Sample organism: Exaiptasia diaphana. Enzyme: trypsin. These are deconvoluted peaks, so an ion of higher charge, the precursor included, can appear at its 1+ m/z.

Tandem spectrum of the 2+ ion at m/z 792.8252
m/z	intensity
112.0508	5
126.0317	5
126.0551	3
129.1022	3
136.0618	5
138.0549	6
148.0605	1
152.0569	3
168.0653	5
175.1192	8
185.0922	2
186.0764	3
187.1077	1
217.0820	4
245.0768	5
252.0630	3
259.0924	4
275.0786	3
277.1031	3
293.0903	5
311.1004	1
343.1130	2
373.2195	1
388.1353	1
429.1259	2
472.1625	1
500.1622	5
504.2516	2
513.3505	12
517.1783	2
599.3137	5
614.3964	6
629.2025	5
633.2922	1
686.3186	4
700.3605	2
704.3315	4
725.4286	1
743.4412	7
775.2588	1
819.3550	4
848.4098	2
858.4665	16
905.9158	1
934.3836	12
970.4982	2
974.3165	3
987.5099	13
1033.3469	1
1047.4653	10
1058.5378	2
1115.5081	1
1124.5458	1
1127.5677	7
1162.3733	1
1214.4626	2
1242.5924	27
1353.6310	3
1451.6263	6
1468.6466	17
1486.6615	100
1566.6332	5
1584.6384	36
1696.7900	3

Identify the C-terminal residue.
The residue is arginine (R).

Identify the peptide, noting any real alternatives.
  DEDS(ph)AEDETPLKR, 99%

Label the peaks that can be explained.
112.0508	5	none
126.0317	5	none
126.0551	3	none
129.1022	3	none
136.0618	5	none
138.0549	6	none
148.0605	1	none
152.0569	3	none
168.0653	5	none
175.1192	8	y1
185.0922	2	none
186.0764	3	none
187.1077	1	none
217.0820	4	a2
245.0768	5	b2
252.0630	3	none
259.0924	4	none
275.0786	3	none
277.1031	3	none
293.0903	5	none
311.1004	1	none
343.1130	2	none
373.2195	1	none
388.1353	1	none
429.1259	2	b4-H3PO4
472.1625	1	none
500.1622	5	b5-H3PO4
504.2516	2	none
513.3505	12	y4
517.1783	2	none
599.3137	5	none
614.3964	6	y5
629.2025	5	b6-H3PO4
633.2922	1	none
686.3186	4	y12-H3PO4^2
700.3605	2	none
704.3315	4	none
725.4286	1	y6-H2O
743.4412	7	y6
775.2588	1	none
819.3550	4	none
848.4098	2	none
858.4665	16	y7
905.9158	1	none
934.3836	12	none
970.4982	2	none
974.3165	3	b9-H3PO4
987.5099	13	y8
1033.3469	1	none
1047.4653	10	none
1058.5378	2	y9
1115.5081	1	none
1124.5458	1	none
1127.5677	7	y10-H3PO4
1162.3733	1	none
1214.4626	2	none
1242.5924	27	y11-H3PO4
1353.6310	3	none
1451.6263	6	none
1468.6466	17	none
1486.6615	100	none
1566.6332	5	none
1584.6384	36	precursor
1696.7900	3	none

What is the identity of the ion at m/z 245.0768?
At m/z 245.0768 the ion is b2, which denotes the first 2 residues (DE), charge 1+.